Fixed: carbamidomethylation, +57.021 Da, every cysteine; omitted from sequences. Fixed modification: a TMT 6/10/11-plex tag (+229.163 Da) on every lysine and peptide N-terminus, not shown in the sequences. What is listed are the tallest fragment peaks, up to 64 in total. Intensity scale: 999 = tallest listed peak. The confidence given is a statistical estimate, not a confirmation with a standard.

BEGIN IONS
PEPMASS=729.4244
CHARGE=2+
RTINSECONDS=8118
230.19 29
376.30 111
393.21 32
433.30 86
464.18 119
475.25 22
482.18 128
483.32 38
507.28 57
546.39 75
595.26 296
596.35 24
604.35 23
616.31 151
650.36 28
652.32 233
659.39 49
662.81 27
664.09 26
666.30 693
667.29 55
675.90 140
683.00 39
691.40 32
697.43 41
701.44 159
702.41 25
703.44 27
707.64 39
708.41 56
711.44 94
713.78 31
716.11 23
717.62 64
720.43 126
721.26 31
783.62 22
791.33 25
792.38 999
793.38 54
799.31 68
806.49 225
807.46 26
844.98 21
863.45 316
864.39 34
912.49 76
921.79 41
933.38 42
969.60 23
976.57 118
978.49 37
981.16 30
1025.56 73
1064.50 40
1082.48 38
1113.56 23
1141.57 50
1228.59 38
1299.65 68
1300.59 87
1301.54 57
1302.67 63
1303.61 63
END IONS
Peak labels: y1 +K (376.30), y2 +G (433.30), y3 +L (546.39), y4 +L (659.39), y5 +F (806.49), y7 +GD (978.49), y8 +Y (1141.57), b4 (652.32), b5 +F (799.31), b6 +L (912.49), b7 +L (1025.56), b8 +G (1082.48), b8-H2O (1064.50), precursor-H2O++ (720.43), y5 iso1 (807.46)
Candidate: SYGDFLLGK
Confidence in the match: confident, 98%
Mods: only the fixed ones
From protein: 28S rRNA (cytosine(4447)-C(5))-methyltransferase (NOP2, P46087)
Residues: 279-287
Observed mass: 1456.834 Da
Stretches of unproven order: G3-D4

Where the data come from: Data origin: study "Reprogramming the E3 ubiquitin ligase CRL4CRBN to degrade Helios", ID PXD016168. The sample derives from Homo sapiens. Experimental condition: run type: fraction series; strain: Jurkat; material: cells; health: T-cell acute lymphoblastic leukemia cell line; time: 4 hours; tmt channels: vehicle (DMSO) x3, ALV1 1 µM, ALV2 1 µM; fraction: 6. The protein sample was treated with trypsin for digestion. For these measurements the instrument was Orbitrap Fusion Lumos and fragmentation was done by CID. The fragment scans are low resolution (about ±0.5 m/z).